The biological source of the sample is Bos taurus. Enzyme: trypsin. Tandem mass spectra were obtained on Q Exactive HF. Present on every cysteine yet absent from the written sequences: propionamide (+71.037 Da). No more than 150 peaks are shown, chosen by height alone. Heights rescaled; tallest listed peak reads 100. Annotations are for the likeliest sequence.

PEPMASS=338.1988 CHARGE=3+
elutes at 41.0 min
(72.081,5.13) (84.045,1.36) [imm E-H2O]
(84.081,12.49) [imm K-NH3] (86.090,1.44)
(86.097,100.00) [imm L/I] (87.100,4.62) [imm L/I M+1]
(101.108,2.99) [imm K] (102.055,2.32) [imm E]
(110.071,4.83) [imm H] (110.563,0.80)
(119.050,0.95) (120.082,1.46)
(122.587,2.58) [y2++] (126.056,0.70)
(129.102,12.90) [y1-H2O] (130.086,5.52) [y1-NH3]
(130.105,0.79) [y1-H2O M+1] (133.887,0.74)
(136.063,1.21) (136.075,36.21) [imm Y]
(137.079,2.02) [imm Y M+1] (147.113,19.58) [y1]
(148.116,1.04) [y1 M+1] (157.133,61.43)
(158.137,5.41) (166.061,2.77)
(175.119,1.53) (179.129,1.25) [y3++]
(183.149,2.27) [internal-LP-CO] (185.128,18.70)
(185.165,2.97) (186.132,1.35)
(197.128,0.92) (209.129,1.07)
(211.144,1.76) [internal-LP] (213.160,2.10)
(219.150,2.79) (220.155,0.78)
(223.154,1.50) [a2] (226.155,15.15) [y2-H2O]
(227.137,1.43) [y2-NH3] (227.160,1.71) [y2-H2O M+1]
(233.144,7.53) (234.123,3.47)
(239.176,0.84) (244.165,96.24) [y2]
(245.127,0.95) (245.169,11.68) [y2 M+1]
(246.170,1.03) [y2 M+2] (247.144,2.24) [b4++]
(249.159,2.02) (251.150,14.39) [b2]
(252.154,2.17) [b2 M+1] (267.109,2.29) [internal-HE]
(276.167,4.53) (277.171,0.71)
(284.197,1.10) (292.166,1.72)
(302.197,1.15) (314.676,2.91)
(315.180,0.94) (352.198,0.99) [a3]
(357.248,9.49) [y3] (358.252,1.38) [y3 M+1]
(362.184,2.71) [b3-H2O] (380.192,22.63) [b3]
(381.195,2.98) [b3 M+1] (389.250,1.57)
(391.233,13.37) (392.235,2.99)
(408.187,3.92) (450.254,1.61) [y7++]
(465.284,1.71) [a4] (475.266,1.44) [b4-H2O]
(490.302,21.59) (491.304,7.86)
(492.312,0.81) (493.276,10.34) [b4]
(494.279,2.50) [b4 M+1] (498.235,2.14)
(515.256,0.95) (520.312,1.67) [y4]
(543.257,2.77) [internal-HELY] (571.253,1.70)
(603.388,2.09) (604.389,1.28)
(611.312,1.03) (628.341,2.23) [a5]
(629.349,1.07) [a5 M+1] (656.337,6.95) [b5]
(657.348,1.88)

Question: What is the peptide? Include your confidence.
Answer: {"IHELYLPK": 0.99}

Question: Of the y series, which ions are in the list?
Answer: y1, y2, y3, y4 and y7.

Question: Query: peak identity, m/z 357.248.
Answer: m/z 357.248 is assigned as y3, that is, the last 3 residues (LPK), charge 1+.

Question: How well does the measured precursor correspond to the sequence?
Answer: Theoretical m/z 338.1990; mass error -0.7 ppm.